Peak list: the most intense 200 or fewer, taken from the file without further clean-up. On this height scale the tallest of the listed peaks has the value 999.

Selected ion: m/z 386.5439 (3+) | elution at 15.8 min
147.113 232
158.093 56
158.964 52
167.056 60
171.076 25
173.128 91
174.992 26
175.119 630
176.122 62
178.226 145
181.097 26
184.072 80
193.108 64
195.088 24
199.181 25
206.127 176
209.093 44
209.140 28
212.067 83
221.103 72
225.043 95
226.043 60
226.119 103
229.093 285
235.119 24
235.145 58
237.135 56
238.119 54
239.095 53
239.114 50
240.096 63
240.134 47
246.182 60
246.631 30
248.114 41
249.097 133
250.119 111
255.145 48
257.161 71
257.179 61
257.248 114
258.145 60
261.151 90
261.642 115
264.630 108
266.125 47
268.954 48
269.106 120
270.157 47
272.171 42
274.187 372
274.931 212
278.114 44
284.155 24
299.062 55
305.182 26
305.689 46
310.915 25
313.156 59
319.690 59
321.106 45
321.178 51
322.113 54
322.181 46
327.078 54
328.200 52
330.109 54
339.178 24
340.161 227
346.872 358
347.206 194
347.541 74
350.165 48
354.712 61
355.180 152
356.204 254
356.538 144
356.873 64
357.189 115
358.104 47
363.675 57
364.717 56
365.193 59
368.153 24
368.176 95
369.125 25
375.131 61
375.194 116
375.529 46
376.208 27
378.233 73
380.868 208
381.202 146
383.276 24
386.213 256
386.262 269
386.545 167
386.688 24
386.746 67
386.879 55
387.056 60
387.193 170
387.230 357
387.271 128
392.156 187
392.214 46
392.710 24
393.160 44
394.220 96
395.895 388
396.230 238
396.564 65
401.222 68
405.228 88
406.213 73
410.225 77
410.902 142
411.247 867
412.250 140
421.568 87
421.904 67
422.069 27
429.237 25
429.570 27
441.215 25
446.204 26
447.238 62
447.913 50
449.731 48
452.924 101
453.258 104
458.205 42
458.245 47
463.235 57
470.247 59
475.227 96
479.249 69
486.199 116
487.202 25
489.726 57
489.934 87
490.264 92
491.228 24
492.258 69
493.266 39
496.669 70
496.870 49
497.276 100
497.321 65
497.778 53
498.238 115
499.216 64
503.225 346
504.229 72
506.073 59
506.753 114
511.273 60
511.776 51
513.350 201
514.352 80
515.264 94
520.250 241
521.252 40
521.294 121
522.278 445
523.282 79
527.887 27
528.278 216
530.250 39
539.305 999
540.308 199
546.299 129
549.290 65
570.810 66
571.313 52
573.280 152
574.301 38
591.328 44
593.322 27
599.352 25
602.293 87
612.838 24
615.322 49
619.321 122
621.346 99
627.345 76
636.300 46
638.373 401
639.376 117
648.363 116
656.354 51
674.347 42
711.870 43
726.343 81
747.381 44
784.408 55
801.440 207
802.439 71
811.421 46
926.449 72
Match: KNNYVQHVR 0.99
Formula: C50H80N18O14; Monoisotopic mass: 1156.6101 Da; Matched intensity: 43%; Bond coverage: 8 of 8; Protein match: RE1-silencing transcription factor (Rest, Q8VIG1); Protein positions: 283-291; Taxon: Mus musculus; Measured neutral mass: 1156.610 Da
Labelled peaks: [(175.119, "y1"), (274.187, "y2"), (411.247, "y3"), (206.127, "y3^2"), (539.305, "y4"), (270.157, "y4^2"), (638.373, "y5"), (319.690, "y5^2"), (801.440, "y6"), (401.222, "y6^2"), (458.245, "y7^2"), (515.264, "y8^2"), (357.189, "b3"), (520.250, "b4"), (619.321, "b5"), (747.381, "b6"), (492.258, "b8^2"), (158.093, "y1-NH3"), (257.161, "y2-NH3"), (394.220, "y3-NH3"), (521.294, "y4-H2O"), (522.278, "y4-NH3"), (261.642, "y4-NH3^2"), (621.346, "y5-NH3"), (784.408, "y6-NH3"), (392.710, "y6-NH3^2"), (449.731, "y7-NH3^2"), (506.753, "y8-NH3^2"), (226.119, "b2-NH3"), (339.178, "b3-H2O"), (340.161, "b3-NH3"), (503.225, "b4-NH3"), (602.293, "b5-NH3"), (591.328, "a5"), (380.868, "precursor-NH3^3"), (386.545, "precursor^3"), (209.140, "int HV-CO"), (229.093, "int NN"), (237.135, "int HV"), (250.119, "int NY-CO"), (266.125, "int QH"), (278.114, "int NY"), (365.193, "int VQH"), (392.156, "int NNY"), (491.228, "int NNYV"), (176.122, "y1+i"), (381.202, "precursor-NH3^3+i"), (386.879, "precursor^3+i"), (393.160, "int NNY+i"), (412.250, "y3+i"), (504.229, "b4-NH3+i"), (521.252, "b4+i"), (523.282, "y4-NH3+i"), (540.308, "y4+i"), (639.376, "y5+i"), (802.439, "y6+i")]

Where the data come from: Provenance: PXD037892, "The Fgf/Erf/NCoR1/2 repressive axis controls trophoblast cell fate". The specimen is from Mus musculus. Sample details: strain: TSGFP trophoblast stem cell line; material: trophoblast stem cells; genotype: Tbl1x-3xFlag overexpression; treatment: PD0325901; dose: 3 µM; extract: anti-FLAG co-immunoprecipitation of nuclear extract, on-bead digest; method: Orbitrap Fusion Lumos. The proteins had been digested by trypsin. For these spectra the fragmentation method was HCD.